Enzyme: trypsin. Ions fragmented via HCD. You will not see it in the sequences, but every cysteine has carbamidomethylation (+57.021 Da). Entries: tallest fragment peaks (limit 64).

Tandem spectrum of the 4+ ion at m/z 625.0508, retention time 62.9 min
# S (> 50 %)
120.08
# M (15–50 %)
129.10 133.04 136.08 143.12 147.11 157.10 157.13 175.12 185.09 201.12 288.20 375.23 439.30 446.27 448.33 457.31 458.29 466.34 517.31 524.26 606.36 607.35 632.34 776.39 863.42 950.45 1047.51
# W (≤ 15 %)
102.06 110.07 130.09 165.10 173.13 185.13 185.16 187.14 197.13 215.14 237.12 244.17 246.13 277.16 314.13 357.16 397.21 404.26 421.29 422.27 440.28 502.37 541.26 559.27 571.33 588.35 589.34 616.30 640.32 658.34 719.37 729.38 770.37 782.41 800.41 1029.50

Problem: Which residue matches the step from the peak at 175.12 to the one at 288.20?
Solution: Peak-to-peak difference 113.08; matches leucine or isoleucine (L/I), residue mass 113.08.

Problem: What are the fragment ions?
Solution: 175.12 -> y1 +R | 288.20 -> y2 +I | 375.23 -> y3 +S | 446.27 -> y4 +A | 517.31 -> y5 +A | 632.34 -> y6 +D | 719.37 -> y7 +S | 776.39 -> y8 +G | 863.42 -> y9 +S | 950.45 -> y10 +S | 1047.51 -> y11 +P | 524.26 -> y11++ | 185.13 -> b2 +LA | 559.27 -> b6 | 658.34 -> b7 +V | 729.38 -> b8 +A | 800.41 -> b9 +A | 1029.50 -> y11-H2O | 541.26 -> b6-H2O | 640.32 -> b7-H2O | 782.41 -> b9-H2O | 157.13 -> a2 | 244.17 -> a3 | 157.10 -> int(PS-CO) | 173.13 -> int(TV-CO) | 185.09 -> int(PS) | 187.14 -> int(LT-CO) | 197.13 -> int(LT-H2O) | 201.12 -> int(TV) | 215.14 -> int(LT) | 314.13 -> int(EPS) | 102.06 -> imm E | 120.08 -> imm F | 133.04 -> imm C(cam)

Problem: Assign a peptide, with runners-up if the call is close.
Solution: LASGETVAAFCLTEPSSGSDAASIR 0.99

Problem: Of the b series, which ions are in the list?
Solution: b2, b6, b7, b8 and b9.

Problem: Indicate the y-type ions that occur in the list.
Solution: y1, y2, y3, y4, y5, y6, y7, y8, y9, y10 and y11.